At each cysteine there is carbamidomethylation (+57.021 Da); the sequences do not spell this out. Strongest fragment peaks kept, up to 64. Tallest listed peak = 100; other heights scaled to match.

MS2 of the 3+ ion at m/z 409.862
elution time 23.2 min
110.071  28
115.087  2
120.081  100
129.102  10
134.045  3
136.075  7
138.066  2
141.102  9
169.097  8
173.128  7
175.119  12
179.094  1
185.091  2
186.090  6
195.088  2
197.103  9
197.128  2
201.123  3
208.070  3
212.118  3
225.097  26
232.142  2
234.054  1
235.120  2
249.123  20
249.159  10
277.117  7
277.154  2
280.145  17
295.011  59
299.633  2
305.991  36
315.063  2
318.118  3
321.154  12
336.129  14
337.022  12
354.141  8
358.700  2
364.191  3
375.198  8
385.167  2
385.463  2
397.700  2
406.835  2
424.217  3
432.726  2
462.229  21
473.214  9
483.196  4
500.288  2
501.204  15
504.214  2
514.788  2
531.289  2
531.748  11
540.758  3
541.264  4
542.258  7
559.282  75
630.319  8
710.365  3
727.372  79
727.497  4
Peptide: FESHPAPSAER (0.99)
Mods: none | Formula: C53H78N16O18 | Theoretical neutral mass: 1226.5680 Da | Backbone bonds with an ion: 8 of 10 | From protein: Puromycin-sensitive aminopeptidase (NPEPPS, P55786) | Residues the ladder does not order: S3-H4, A9-E10
Ions assigned:
  110.07 imm. H
  120.08 imm. F
  141.10 internal PA-28
  169.10 internal PA
  175.12 y1
  185.09 internal PS
  197.10 internal SH-28
  225.10 internal SH
  235.12 internal HP
  249.12 a2
  277.12 b2
  280.15 y5^2+
  299.63 b5^2+
  336.13 internal ESH-18
  354.14 internal ESH
  364.19 y7^2+
  375.20 y3
  424.22 internal PAPSA
  462.23 y4
  473.21 a4
  483.20 b4-18
  501.20 b4
  531.75 y10-18^2+
  540.76 y10^2+
  541.26 y10^2+ isotope
  542.26 y5-17
  559.28 y5
  630.32 y6
  727.37 y7

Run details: The sample originates from Homo sapiens. Fragmentation was carried out by HCD.